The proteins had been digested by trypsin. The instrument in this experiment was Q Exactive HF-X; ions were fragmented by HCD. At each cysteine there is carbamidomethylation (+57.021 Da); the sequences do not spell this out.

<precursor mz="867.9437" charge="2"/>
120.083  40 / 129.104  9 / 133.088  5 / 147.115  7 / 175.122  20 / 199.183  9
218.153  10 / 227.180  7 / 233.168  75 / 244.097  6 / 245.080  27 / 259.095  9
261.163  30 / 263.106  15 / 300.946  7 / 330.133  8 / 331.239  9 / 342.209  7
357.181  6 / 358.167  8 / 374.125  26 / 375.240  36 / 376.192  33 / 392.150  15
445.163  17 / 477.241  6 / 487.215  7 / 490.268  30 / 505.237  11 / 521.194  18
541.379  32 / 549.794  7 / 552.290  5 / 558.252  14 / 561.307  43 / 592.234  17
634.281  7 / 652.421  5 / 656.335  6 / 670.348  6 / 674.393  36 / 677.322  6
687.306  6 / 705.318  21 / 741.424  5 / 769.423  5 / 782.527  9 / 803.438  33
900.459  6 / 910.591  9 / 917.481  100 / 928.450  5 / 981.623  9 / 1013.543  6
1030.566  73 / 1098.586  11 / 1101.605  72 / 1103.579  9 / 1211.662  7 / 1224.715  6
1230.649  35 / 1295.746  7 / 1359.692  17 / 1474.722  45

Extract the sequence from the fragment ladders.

For the precursor at m/z 867.9437 in charge state 2+, the neutral mass is 1733.873 Da.

The y series is read from the C-terminus and starts from water plus a proton (19.018):
y1 175.122: +156.104 = R
y3 375.240: +200.118 = tentatively L/I + S, or T + V, order unknown
y4 490.268: +115.028 = D
y5 561.307: +71.039 = A
y6 674.393: +113.086 = L/I
y7 803.438: +129.045 = E
y8 917.481: +114.043 = N
y9 1030.566: +113.085 = L/I
y10 1101.605: +71.039 = A
y11 1230.649: +129.044 = E
y12 1359.692: +129.043 = E
y13 1474.722: +115.030 = D
Intact peptide (MH+) less the final y ion: 260.16 = tentatively F + L/I, order unknown

Reading the b ions from the N-terminus, with a proton (1.007) as the start:
b2 261.163: +260.156 = tentatively F + L/I, order unknown
b3 376.192: +115.029 = D
b4 505.237: +129.045 = E
b5 634.281: +129.044 = E
b6 705.318: +71.037 = A

That gives (260.156 Da)DEEALNELAD(200.118 Da)R; these steps do not settle the rest. Each L may be isoleucine.

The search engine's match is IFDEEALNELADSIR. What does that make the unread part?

IF weighs 260.152, for the gap of 260.156.
SI weighs 200.116, for the gap of 200.118.
Its calculated mass is 1733.847 Da, and the precursor gives 1733.873.

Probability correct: 99%
Peaks accounted for:
120.083  Imm-F
175.122  y1
233.168  a2
244.097  internal-NE
245.080  internal-DE
259.095  internal-EE
261.163  b2
263.106  internal-FD
330.133  internal-EEA
357.181  internal-LNE
374.125  internal-DEE
375.240  y3
376.192  b3
392.150  internal-FDE
445.163  internal-DEEA
477.241  a4
490.268  y4
505.237  b4
521.194  internal-FDEE
561.307  y5
634.281  b5
674.393  y6
677.322  a6
687.306  b6-H2O
705.318  b6
803.438  y7
900.459  y8-NH3
917.481  y8
1013.543  y9-NH3
1030.566  y9
1101.605  y10
1230.649  y11
1359.692  y12
1474.722  y13